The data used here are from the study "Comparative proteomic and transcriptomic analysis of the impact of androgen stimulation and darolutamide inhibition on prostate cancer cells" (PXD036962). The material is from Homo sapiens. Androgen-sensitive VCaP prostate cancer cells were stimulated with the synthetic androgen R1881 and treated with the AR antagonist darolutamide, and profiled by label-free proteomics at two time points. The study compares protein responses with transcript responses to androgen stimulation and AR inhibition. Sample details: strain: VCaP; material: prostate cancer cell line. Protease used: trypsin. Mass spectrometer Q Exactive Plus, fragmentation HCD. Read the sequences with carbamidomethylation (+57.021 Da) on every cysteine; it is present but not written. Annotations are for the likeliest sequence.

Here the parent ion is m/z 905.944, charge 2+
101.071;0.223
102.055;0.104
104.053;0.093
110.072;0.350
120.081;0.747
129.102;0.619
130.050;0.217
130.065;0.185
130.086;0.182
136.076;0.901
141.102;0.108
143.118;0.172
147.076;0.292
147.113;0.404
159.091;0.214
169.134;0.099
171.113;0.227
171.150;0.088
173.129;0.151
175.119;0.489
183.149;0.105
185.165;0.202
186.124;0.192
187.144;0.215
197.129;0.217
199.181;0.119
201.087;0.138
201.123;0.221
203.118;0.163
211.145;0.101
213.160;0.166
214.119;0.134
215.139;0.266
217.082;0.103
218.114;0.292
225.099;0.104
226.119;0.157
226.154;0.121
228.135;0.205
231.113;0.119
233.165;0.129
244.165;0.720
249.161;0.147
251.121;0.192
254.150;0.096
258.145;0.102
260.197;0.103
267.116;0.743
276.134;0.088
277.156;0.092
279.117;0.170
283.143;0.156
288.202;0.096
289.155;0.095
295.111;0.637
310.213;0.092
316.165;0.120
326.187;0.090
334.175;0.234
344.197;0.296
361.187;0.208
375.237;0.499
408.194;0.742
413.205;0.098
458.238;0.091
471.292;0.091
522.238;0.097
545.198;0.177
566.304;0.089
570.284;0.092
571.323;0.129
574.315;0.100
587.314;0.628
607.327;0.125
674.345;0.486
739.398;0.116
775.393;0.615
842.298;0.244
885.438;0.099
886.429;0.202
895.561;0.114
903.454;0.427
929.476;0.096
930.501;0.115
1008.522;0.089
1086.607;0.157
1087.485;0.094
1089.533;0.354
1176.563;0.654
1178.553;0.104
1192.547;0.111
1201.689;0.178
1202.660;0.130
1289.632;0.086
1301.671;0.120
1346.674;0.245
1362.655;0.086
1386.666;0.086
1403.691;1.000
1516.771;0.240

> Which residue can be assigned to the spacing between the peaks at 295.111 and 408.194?
Subtraction gives 113.083, which matches the residue mass of leucine or isoleucine (L/I) (113.084).

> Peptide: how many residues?
Its length is 16 residues.

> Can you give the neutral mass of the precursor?
Neutral mass = 2 × (m/z − 1.00728) = 1809.873 Da.

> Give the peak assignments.
1403.691 -> y13, 120.081 -> imm(F), 267.116 -> a2, 408.194 -> b3, 1176.563 -> y10, 295.111 -> b2, 587.314 -> y5, 775.393 -> y7, 375.237 -> y3, 175.119 -> y1, 674.345 -> y6, 903.454 -> y8, 1089.533 -> y9, 344.197 -> b3-CH4SO, 1346.674 -> y12, 1516.771 -> y14, 171.113 -> internal IG, 101.071 -> imm(Q), 201.123 -> internal LS, 159.091 -> imm(W), 228.135 -> internal IGG, 886.429 -> y8-NH3, 143.118 -> internal IG-CO, 173.129 -> internal LS-CO, 571.323 -> b6-CH4SO, 231.113 -> b2-CH4SO, 258.145 -> internal GLS, 885.438 -> y8-H2O, 413.205 -> internal PDSL, 522.238 -> b5, 288.202 -> y2, 104.053 -> imm(M), 570.284 -> y5-NH3, 458.238 -> b5-CH4SO, 1386.666 -> y13-NH3

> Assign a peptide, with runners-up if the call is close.
M[Oxidation]FIGGLSWQTSPDSLR, 0.99

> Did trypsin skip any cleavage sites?
Zero missed sites.